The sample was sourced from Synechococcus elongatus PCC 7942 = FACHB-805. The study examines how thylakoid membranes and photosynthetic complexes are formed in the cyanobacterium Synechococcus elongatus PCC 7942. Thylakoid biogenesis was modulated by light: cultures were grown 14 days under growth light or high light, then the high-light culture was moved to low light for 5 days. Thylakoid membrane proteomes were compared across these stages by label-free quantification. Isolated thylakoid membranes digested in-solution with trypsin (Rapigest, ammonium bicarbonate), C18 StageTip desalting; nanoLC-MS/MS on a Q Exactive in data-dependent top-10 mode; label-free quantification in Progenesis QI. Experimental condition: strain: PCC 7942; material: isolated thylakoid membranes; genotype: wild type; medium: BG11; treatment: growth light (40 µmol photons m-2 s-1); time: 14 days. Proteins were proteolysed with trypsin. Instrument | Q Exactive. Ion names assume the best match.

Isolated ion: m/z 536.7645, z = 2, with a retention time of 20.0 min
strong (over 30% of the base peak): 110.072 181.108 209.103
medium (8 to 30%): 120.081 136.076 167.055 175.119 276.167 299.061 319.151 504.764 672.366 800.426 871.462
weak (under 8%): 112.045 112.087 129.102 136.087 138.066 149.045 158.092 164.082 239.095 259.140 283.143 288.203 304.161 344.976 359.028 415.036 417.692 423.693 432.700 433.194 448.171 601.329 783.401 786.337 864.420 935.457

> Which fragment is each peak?
- 175.119: y1 +R
- 276.167: y2 +T
- 864.420: y7
- 935.457: y8 +A
- 209.103: b2 +HA
- 158.092: y1-NH3
- 259.140: y2-NH3
- 601.329: y5-CH4SO
- 672.366: y6-CH4SO
- 800.426: y7-CH4SO
- 871.462: y8-CH4SO
- 319.151: b3-H2O
- 181.108: a2
- 504.764: prec-CH4SO++
- 110.072: imm. H
- 112.087: imm. R-NH3

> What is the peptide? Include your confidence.
HAQAM(+15.99)LETR
Assignment confidence: confident

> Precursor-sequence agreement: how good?
Referenced to the computed m/z of 536.7638, the error is +1.2 ppm.

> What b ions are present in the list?
b2.

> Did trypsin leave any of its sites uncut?
No, none.

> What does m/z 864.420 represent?
m/z 864.420 is identified as y7, representing the last 7 residues (QAMLETR), charge 1+.